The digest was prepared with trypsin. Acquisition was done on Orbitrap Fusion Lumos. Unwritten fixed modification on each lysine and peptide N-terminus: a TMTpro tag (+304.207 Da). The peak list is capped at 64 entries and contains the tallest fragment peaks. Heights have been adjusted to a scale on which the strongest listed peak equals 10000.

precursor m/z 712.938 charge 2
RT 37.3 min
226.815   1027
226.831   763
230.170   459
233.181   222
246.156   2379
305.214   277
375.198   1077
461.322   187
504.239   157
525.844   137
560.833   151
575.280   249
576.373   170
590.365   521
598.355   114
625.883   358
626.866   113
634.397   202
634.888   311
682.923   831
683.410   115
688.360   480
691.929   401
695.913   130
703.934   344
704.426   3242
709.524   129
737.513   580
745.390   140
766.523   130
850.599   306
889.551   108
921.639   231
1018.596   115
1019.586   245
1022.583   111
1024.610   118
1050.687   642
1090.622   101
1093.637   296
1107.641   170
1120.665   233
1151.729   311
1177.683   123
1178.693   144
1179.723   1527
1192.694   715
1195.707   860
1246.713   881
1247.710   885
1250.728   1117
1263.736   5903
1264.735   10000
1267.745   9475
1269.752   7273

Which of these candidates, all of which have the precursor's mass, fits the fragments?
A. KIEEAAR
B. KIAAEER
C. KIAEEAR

The answer is C. Per candidate, the matched b and y ions number 8 for A, 7 for B and 13 for C.

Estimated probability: 0.99
Fragment matches:
246.156,y2
305.214,whole tag
375.198,y3
504.239,y4
525.844,b4^2
575.280,y5
590.365,b5^2
625.883,b6^2
688.360,y6
703.934,parent-18^2
704.426,parent-17^2
709.524,a1
737.513,b1
850.599,b2
921.639,b3
1050.687,b4
1151.729,a5
1179.723,b5